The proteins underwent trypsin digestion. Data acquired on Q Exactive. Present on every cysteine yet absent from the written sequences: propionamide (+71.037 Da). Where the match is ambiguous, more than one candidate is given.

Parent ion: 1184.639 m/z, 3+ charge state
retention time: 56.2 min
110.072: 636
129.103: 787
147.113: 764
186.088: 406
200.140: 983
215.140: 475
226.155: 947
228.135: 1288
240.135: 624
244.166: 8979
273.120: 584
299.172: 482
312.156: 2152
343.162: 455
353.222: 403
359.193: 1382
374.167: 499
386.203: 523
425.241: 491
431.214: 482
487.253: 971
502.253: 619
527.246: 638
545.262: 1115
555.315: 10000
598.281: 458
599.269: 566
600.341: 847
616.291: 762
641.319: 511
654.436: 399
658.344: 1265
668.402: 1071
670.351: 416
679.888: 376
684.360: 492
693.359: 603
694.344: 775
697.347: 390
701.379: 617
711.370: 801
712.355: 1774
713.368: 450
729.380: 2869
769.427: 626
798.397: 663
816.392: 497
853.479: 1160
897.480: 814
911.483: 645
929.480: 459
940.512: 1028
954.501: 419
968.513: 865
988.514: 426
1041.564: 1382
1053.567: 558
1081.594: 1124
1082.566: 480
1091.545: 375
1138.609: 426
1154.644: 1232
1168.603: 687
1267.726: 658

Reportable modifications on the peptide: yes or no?
No modifications to list.

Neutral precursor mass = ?
Using (m/z − 1.00728) × 3, the mass is 3550.895 Da.

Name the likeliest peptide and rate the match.
NISTELAPAAIGPYVQGVDLGSMIITSGQIPVDPK (0.90)

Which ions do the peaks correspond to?
147.113 -> y1, 244.166 -> y2, 359.193 -> y3, 555.315 -> y5, 668.402 -> y6, 853.479 -> y8, 940.512 -> y9, 1041.564 -> y10, 1154.644 -> y11, 1267.726 -> y12, 228.135 -> b2, 545.262 -> b5, 658.344 -> b6, 729.380 -> b7, 968.513 -> b10, 1081.594 -> b11, 1138.609 -> b12, 129.103 -> y1-H2O, 226.155 -> y2-H2O, 527.246 -> b5-H2O, 641.319 -> b6-NH3, 711.370 -> b7-H2O, 712.355 -> b7-NH3, 200.140 -> a2, 186.088 -> int. QG, 215.140 -> int. IT, 240.135 -> int. APA, 273.120 -> int. SGQ, 299.172 -> int. GQI, 312.156 -> int. PVD, 353.222 -> int. LAPA, 374.167 -> int. TSGQ, 386.203 -> int. SGQI, 425.241 -> int. IPVD, 431.214 -> int. ISTE

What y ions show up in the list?
y1, y2, y3, y5, y6, y8, y9, y10, y11 and y12.

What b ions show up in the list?
b2, b5, b6, b7, b10, b11 and b12.

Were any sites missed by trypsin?
Zero.

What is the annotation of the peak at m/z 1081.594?
That peak, m/z 1081.594, is b11: the first 11 residues (NISTELAPAAI), charge 1+.